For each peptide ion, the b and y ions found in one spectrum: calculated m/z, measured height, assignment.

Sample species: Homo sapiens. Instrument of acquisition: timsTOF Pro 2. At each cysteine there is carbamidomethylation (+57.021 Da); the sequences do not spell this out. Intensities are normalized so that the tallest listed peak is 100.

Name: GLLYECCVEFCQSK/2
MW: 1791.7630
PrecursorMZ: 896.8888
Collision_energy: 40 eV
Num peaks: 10
284.197 100 b3
522.234 81 y4
576.303 19 b5
669.302 41 y5
736.333 71 b6
798.345 93 y6
897.413 53 y7
1217.475 68 y9
1346.517 19 y10
1509.581 17 y11

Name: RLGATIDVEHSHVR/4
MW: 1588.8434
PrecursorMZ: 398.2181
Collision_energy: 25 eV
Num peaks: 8
318.172 46 y5++
327.214 49 b3
398.251 100 b4
411.246 14 y3
498.278 32 y4
499.299 83 b5
635.337 66 y5
764.380 75 y6

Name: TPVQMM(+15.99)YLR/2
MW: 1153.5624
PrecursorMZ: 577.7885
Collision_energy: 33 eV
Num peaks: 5
426.235 76 b4
598.302 43 y4
729.342 59 y5
857.401 100 y6
956.469 43 y7

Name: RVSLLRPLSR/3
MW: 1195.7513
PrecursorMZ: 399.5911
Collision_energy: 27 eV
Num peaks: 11
262.151 17 y2
343.209 33 b3
363.243 86 b6++
371.240 77 y6++
375.235 17 y3
456.293 44 b4
471.298 90 y8++
472.288 91 y4
520.832 100 y9++
569.377 80 b5
725.478 30 b6

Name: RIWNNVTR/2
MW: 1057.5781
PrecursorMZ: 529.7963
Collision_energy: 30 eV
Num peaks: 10
375.235 13 y3
456.272 15 b3
489.278 36 y4
570.315 100 b4
603.321 16 y5
684.358 89 b5
783.426 71 b6
789.400 15 y6
884.474 56 b7
902.484 29 y7

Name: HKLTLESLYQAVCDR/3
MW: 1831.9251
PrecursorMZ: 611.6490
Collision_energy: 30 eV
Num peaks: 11
450.177 100 y3
461.771 30 b8++
480.293 37 b4
543.303 18 b9++
549.245 66 y4
593.377 56 b5
620.282 31 y5
748.341 28 y6
772.401 68 b13++
911.404 22 y7
1111.520 21 y9